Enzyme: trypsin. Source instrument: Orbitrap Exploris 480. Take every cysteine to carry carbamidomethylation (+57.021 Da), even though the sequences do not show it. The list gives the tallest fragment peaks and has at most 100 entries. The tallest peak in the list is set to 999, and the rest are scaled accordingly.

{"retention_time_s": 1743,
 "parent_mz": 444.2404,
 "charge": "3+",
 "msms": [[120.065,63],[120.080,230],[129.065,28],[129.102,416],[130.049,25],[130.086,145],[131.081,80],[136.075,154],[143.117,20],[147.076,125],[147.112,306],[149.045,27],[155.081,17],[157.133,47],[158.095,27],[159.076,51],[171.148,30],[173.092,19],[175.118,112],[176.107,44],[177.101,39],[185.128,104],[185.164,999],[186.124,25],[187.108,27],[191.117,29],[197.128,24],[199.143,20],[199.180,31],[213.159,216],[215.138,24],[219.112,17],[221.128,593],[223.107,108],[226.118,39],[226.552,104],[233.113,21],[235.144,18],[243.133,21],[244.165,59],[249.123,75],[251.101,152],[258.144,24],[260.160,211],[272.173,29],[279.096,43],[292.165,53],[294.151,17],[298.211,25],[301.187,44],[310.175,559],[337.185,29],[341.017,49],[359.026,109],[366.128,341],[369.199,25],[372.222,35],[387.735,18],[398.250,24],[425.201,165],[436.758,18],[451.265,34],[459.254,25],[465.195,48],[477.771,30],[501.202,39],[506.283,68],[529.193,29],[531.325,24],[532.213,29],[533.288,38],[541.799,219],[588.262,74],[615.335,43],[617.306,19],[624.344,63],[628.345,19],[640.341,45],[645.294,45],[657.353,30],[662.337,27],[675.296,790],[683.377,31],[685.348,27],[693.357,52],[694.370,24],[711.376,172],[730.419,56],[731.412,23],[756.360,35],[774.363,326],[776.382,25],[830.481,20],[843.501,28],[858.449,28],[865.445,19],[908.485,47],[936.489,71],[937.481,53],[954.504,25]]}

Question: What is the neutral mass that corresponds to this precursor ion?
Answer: Neutral mass: 1329.699 Da; formula: (m/z − 1.00728) × 3.

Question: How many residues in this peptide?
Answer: Residues: 12.

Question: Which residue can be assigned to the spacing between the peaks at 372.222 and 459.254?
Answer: Peak-to-peak difference 87.032; matches serine (S), residue mass 87.032.

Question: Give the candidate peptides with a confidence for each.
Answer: TFAGLRPESPQK
Probability: 99%

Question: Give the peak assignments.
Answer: 147.112 y1, 372.222 y3, 459.254 y4, 685.348 y6, 477.771 y8++, 506.283 y9++, 541.799 y10++, 615.335 y11++, 249.123 b2, 129.102 y1-H2O, 130.086 y1-NH3, 258.144 y2-NH3, 533.288 y10-NH3++, 221.128 a2, 292.165 a3, 398.250 int(AGLR), 120.080 Imm-F